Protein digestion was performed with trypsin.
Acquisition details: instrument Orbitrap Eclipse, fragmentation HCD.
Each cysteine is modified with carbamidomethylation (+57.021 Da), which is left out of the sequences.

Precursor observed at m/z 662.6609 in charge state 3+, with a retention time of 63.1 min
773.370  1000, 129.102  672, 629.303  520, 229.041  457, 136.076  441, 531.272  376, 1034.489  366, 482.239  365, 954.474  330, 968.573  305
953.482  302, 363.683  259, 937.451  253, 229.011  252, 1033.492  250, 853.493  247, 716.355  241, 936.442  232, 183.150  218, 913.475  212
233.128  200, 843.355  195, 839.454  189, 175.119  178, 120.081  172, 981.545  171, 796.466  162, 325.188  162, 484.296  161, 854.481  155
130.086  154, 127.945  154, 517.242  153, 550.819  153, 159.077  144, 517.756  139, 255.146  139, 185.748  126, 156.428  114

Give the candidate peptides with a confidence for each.
GTSHVFPINPYGGQPCVR 0.99

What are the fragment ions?
ion	m/z
y(1) +R	175.12
y(4) +PCV	531.27
y(6) +GQ	716.36
y(7) +G	773.37
y(8) +Y	936.44
y(9) +P	1033.49
y(9)²⁺	517.24
b(2) +GT	159.08
b(5) +SHV	482.24
b(6) +F	629.30
b(7)²⁺ +P	363.68
b(8) +I	839.45
b(9) +N	953.48
internal PIN	325.19
imm F	120.08
imm Y	136.08
y(8) 13C	937.45